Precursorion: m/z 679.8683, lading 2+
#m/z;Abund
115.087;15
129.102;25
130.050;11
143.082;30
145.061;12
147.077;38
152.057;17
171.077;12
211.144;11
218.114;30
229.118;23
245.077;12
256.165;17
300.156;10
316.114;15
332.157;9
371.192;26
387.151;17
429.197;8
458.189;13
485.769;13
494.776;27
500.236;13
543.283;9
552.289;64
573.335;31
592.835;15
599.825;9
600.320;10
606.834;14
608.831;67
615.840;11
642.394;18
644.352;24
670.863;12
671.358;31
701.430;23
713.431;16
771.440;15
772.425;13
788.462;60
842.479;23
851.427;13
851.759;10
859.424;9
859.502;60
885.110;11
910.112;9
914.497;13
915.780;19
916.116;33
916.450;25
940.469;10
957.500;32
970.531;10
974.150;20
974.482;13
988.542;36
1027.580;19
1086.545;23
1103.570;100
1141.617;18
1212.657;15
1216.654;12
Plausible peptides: {"AAIDEASKKLNAQ": "99%"}
Mods: none
Intensity explained: 72%
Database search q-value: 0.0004
Source protein: Apolipoprotein A-I (APOA1, P15497)
Location: 253-265
Fragment assignments:
- 1103.570: y10
- 608.831: y11 2+
- 552.289: y10 2+
- 859.502: y8
- 788.462: y7
- 147.077: y1
- 988.542: y9
- 671.358: precursor-NH3 2+
- 573.335: y5
- 143.082: b2
- 218.114: y2
- 494.776: y9 2+
- 371.192: b4
- 644.352: y12 2+
- 701.430: y6
- 229.118: ID internal
- 842.479: y8-NH3
- 1086.545: y10-NH3
- 1027.580: b10
- 1141.617: b11
- 256.165: b3
- 115.087: a2
- 771.440: y7-NH3
- 316.114: DEA internal
- 1212.657: b12
- 606.834: b12 2+
- 500.236: b5
- 914.497: b9
- 485.769: y9-H2O 2+
- 670.863: precursor-H2O 2+
- 245.077: DE internal
- 1216.654: y11
- 130.050: y1-NH3
- 970.531: y9-H2O
- 300.156: AID internal
- 600.320: y11-NH3 2+
- 332.157: y3
- 543.283: y10-H2O 2+
- 599.825: y11-H2O 2+
- 429.197: AIDE internal

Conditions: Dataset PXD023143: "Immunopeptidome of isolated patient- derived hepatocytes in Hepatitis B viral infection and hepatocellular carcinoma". The sample was prepared from Homo sapiens. Experimental condition: extract: HLA-I bound peptides (immunoprecipitation). The peptides were measured without protease digestion. The peptide ions were fragmented by HCD; the mass spectrometer was Orbitrap Fusion Lumos.